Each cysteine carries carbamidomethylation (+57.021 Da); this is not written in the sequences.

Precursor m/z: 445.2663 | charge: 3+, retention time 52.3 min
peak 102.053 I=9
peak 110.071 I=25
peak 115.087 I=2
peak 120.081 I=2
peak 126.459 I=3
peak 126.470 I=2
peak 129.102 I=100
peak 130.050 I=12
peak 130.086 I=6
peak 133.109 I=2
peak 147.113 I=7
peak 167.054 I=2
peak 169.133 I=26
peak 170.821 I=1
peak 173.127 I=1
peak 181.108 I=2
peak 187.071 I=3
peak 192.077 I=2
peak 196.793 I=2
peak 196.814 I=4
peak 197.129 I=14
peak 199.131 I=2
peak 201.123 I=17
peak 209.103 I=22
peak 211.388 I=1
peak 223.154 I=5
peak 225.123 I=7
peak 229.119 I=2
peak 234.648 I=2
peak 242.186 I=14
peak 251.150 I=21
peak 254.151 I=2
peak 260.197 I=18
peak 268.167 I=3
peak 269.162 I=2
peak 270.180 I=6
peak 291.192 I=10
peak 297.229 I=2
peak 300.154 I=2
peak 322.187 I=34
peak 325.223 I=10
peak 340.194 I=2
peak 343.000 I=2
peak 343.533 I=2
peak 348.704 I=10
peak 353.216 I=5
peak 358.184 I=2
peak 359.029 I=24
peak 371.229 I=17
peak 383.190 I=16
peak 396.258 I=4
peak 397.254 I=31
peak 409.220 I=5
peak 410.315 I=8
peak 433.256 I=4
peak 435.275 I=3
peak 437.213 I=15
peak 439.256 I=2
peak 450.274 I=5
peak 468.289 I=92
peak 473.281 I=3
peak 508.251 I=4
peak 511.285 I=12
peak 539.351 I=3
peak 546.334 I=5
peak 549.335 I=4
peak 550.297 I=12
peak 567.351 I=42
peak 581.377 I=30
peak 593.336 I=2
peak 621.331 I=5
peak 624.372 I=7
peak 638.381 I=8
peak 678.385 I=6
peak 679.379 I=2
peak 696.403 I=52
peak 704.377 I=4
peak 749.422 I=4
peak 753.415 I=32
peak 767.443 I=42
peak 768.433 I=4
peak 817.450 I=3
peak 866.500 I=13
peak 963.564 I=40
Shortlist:
- (+42.01)-SLKPVADLAHLK | confident
Modified residues: acetylation on the N-terminus
Molecular formula: C61H104N16O17
Monoisotopic mass: 1332.7765 Da
Bonds covered: 10 of 11
Protein's organism: Sordaria macrospora
Peak annotations: 129.102: y1-H2O, 696.403: y6, 767.443: y7, 567.351: b5, 963.564: y9, 322.187: internal LAH, 753.415: b7, 397.254: y3, 581.377: y5, 169.133: internal PV-CO, 110.071: Imm-H, 209.103: internal AH, 251.150: internal HL, 260.197: y2, 201.123: internal DL-CO, 371.229: b3, 383.190: internal PVAD, 437.213: internal DLAH, 242.186: y2-H2O, 197.129: internal PV, 866.500: b8, 130.050: b1, 325.223: internal KPV, 348.704: y6(2+), 291.192: y5(2+), 638.381: b6, 225.123: b2-H2O, 147.113: y1, 130.086: y1-NH3, 546.334: y10(2+), 223.154: internal HL-CO, 353.216: b3-H2O, 450.274: b4-H2O, 396.258: internal KPVA, 549.335: b5-H2O, 268.167: internal PVA, 473.281: y9-H2O(2+), 187.071: internal AD, 539.351: a5, 229.119: internal DL, 340.194: y6-NH3(2+), 300.154: internal ADL, 679.379: y6-NH3, 199.131: y3(2+), 181.108: internal AH-CO

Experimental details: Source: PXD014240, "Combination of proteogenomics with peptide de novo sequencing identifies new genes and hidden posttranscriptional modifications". The analysed material came from Sordaria macrospora. Sample details: strain: R19027 (wild type); genotype: wild type; genome: PRJNA391581; material: mycelium; time: 7 days; medium: BMM liquid medium; method: trypsin digestion, pH 8. Peptides were generated by digestion with trypsin.